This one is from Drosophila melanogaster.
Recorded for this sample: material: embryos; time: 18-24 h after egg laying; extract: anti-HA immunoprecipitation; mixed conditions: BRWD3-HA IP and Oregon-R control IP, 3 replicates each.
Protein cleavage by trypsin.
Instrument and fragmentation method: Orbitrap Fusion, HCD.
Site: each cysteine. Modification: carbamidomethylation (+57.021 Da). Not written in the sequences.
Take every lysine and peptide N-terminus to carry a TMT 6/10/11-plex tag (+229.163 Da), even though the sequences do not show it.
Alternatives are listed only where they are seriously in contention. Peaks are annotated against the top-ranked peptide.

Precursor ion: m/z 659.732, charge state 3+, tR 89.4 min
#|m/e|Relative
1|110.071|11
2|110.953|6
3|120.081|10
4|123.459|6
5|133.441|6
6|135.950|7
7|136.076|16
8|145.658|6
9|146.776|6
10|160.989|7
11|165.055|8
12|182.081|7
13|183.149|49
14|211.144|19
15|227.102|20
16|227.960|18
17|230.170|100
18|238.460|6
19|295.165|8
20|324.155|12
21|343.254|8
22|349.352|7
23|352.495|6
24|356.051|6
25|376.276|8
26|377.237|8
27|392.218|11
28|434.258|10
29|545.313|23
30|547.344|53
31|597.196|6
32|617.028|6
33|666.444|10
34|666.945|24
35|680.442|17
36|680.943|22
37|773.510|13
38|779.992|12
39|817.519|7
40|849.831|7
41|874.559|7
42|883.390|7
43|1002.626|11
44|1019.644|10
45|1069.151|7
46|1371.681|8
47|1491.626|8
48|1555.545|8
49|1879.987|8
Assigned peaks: {"182.081": "y1 +Y", "295.165": "y2 +I", "392.218": "y3 +P", "377.237": "b1 +F", "434.258": "b2 +G", "547.344": "b3 +L", "773.510": "b5 +LL", "874.559": "b6 +T", "1002.626": "b7 +Q", "680.442": "b8 2+ +K", "324.155": "int. PEP", "120.081": "immonium F", "136.076": "immonium Y", "230.170": "tag ion", "680.943": "b8 2+ iso1"}
Rank 1: FGLLLTQKPEPIY
Estimated confidence: firm, 99%
PTMs: only the fixed ones | Calculated mass: 1976.1752 Da | Matched intensity: 46% | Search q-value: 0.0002 | Protein: H/ACA ribonucleoprotein complex subunit 3 (Nop10, Q9V5P6) | Protein positions: 52-64 | Taxon: Drosophila melanogaster | Neutral mass: 1976.174 Da